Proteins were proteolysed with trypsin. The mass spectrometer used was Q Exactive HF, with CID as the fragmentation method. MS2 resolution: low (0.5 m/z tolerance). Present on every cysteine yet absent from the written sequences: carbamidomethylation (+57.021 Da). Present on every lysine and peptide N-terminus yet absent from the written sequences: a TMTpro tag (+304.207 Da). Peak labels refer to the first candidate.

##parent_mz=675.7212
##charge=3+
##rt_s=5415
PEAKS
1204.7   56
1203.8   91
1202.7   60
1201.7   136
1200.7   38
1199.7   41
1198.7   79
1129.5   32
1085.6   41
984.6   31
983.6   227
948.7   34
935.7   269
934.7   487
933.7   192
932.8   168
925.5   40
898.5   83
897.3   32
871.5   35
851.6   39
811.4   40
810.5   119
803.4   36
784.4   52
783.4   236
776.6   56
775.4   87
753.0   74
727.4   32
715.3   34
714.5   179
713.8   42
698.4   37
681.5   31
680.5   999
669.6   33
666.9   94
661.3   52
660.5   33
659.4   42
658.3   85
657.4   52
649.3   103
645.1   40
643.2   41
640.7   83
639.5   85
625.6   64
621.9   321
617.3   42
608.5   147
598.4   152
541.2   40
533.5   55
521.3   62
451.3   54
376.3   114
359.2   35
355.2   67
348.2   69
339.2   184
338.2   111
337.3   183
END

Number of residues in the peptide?
Residues: 9.

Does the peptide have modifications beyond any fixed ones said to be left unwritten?
No, none to report.

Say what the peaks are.
451.3  y1 +K
598.4  y2 +F
621.9  y5^2+ +KPD
753.0  y7^2+ +FD
521.3  b2 +TD
783.4  b4 +FD
608.5  b5^2+ +K
714.5  b7^2+ +PD
810.5  y4 or y8^2+
784.4  b4 13C

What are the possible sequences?
#1 TDFDKPDFK: high

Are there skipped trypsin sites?
Count: 0.

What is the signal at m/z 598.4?
Ion: y2. m/z: 598.4. Corresponds to the last 2 residues (FK), charge 1+.